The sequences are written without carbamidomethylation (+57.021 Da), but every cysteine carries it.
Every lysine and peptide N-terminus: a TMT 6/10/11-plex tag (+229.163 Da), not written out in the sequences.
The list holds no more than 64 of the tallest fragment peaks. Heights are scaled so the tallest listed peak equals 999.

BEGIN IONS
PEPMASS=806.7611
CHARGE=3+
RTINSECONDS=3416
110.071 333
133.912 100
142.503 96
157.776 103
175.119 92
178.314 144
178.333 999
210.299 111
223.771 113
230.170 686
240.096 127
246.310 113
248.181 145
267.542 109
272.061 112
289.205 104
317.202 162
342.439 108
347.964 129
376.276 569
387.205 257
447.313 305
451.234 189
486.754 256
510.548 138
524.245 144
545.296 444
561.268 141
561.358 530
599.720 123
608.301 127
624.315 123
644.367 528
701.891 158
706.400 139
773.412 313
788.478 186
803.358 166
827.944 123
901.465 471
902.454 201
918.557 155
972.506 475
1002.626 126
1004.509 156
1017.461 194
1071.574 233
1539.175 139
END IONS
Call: SPMVEQAVQTGSADNLNAK
ID confidence: near certain
Other contenders: nothing close
Modified residues: only the fixed ones
Theoretical neutral mass: 2417.2626 Da
Share of listed intensity explained: 46%
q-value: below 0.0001
Protein match: Protein LSM14 homolog B (LSM14B, Q9BX40)
Taxon: Homo sapiens
Fragment annotation:
230.17 → intact tag
289.21 → a1
317.20 → b1
376.28 → y1
447.31 → y2
545.30 → b3
561.36 → y3
644.37 → b4
773.41 → b5
788.48 → y5
901.47 → b6
972.51 → b7
1071.57 → b8

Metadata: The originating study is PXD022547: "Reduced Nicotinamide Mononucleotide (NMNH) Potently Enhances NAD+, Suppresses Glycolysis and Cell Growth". Organism of origin: Homo sapiens. The sample: material: cultured cells. The digesting enzyme was trypsin. Acquired on Orbitrap Fusion Lumos with HCD.